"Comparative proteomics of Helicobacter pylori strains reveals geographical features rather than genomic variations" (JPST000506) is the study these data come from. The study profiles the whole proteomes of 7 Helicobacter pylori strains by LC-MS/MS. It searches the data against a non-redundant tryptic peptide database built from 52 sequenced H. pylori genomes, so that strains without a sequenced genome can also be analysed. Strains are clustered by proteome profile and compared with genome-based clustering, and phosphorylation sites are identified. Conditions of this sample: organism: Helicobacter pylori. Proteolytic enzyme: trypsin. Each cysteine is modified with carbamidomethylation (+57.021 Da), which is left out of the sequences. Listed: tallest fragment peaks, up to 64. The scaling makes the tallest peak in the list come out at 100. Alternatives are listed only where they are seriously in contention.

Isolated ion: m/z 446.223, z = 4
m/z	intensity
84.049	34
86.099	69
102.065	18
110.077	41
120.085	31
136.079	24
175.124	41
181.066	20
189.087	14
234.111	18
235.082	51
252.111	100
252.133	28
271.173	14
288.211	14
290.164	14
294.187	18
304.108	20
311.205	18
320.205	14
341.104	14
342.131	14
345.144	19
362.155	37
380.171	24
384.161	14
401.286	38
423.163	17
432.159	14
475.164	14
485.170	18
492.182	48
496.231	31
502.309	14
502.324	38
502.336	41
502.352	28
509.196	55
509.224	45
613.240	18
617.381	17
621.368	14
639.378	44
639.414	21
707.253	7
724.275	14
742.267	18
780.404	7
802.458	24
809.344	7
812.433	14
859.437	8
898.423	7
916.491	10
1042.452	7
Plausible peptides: {"NHQEIEDNYHTLIR": "very strong, 99%"}
Calculated mass: 1780.8493 Da | Species: Helicobacter pylori | Order taken from the database: N1-H2, E4-D7, L12-R14
Marked peaks: 235.08 -> b_2-NH3; 252.11 -> b_2; 271.17 -> y_2-NH3; 320.21 -> y_5++; 362.16 -> b_3-H2O; 380.17 -> b_3; 401.29 -> y_3; 492.18 -> b_4-NH3; 502.34 -> y_4; 802.46 -> y_6; 916.49 -> y_7